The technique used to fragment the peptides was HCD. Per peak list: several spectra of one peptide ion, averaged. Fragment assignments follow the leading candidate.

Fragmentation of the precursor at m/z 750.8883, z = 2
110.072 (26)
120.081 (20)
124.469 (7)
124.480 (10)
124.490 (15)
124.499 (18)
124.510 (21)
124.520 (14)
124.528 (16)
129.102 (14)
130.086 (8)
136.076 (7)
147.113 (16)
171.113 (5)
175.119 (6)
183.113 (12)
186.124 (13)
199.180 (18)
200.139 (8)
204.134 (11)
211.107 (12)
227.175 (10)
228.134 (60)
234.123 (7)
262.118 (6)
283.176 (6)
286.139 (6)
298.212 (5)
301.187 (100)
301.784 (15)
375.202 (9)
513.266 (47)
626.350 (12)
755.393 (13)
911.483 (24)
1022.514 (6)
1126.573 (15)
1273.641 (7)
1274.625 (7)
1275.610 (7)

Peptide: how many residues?
Its length is 14 residues.

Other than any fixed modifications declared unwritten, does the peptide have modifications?
None to report.

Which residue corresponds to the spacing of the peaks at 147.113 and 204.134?
Difference 57.021, in line with glycine (G) (residue mass 57.021).

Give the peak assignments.
y1 +K (147.11), y2 +G (204.13), y3 +P (301.19), y5 +PD (513.27), y6 +L (626.35), y7 +E (755.39), y9 +GV (911.48), y11 +SQ (1126.57), y12 +F (1273.64), b2 +LN (228.13), b3 +F (375.20), y1-H2O (129.10), y1-NH3 (130.09), y2-H2O (186.12), y3-H2O (283.18), y10-NH3 (1022.51), b2-NH3 (211.11), a2 (200.14), internal-NF-CO (234.12), internal-NF (262.12), internal-GVE (286.14), immonium F (120.08), y12 iso1 (1274.63), y12 iso2 (1275.61)

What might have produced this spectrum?
LNFSQGVELPDPGK (firm, 99%)